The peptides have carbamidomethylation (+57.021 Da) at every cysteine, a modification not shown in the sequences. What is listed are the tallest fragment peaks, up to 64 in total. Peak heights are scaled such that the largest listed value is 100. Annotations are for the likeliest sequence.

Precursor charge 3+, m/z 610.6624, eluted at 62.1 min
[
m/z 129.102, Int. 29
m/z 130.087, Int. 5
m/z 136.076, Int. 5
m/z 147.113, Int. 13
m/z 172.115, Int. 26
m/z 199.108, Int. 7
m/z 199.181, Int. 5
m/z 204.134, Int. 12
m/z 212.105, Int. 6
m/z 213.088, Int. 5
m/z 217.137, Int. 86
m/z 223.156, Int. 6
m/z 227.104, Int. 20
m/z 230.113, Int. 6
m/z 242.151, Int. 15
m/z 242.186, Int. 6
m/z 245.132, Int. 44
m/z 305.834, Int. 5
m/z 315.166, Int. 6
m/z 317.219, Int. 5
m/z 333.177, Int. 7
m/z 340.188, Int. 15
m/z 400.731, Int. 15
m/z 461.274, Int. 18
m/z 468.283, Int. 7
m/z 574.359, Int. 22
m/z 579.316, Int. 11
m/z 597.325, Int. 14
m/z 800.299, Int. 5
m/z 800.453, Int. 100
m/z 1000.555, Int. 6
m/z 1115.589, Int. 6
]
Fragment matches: [(147.113, "y1"), (204.134, "y2"), (333.177, "y3"), (461.274, "y4"), (574.359, "y5"), (800.453, "y7"), (400.731, "y7++"), (1000.555, "y9"), (1115.589, "y10"), (245.132, "b2"), (129.102, "y1-H2O"), (130.087, "y1-NH3"), (315.166, "y3-H2O"), (217.137, "a2"), (199.108, "int. PE-CO"), (212.105, "int. QT-H2O"), (227.104, "int. PE"), (230.113, "int. QT"), (242.151, "int. IQ"), (242.186, "int. IK"), (340.188, "int. IPE"), (468.283, "int. PEIK"), (597.325, "int. PEIKE")]
Match: MLIQTQDSIPEIKEGK (high)
Molecular formula: C79H136N20O27S; Calculated monoisotopic mass: 1828.9605 Da; Bond coverage: 9 of 15; Protein match: ADP/ATP translocase (BN1205_001930, B9PRA8); Organism: Toxoplasma gondii; Neutral mass: 1828.965 Da

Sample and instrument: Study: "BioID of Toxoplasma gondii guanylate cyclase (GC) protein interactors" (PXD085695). This sample is of Toxoplasma gondii RH origin. Conditions of this sample: strain: RH; material: tachyzoites (purified from human foreskin fibroblasts); treatment: biotin 160 µM; time: 18 h; medium: D10 medium on human foreskin fibroblasts; extract: streptavidin pull-down of biotinylated proteins, on-bead trypsin digest. Digestion protease: trypsin. Mass spectrometer: Q Exactive.